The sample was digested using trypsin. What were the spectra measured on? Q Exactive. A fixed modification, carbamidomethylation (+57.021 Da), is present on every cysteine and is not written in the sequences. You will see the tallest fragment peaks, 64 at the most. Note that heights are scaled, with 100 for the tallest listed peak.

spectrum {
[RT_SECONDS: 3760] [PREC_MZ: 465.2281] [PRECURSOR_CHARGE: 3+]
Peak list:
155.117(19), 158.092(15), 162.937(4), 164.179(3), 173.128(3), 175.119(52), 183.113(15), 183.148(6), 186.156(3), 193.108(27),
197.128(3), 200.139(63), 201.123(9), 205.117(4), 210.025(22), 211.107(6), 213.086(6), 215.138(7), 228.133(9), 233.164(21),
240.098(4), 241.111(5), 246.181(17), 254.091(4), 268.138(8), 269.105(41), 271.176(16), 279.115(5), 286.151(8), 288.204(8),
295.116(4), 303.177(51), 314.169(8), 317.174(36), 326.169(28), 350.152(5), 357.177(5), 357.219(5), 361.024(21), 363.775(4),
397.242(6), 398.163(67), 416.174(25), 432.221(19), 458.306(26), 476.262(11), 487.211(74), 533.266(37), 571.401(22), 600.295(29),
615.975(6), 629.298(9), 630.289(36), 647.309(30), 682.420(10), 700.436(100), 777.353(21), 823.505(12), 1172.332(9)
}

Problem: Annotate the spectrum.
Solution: 175.119: y1 +R, 303.177: y2 +Q, 432.221: y3 +E, 533.266: y4 +T, 647.309: y5 +N, 269.105: b2 +HM, 416.174: b3 +F, 487.211: b4 +A, 600.295: b5 +I, 158.092: y1-NH3, 286.151: y2-NH3, 629.298: y5-H2O, 777.353: y6-NH3, 398.163: b3-H2O, 241.111: a2, 279.115: internal-MF, 350.152: internal-MFA

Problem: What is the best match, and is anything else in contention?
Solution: HMFAIFNTEQR
Estimated confidence: 0.99

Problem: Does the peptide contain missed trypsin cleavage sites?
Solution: The peptide contains none.

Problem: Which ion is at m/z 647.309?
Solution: The signal at m/z 647.309 corresponds to y5, namely the last 5 residues (NTEQR), charge 1+.

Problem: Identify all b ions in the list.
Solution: b2, b3, b4 and b5.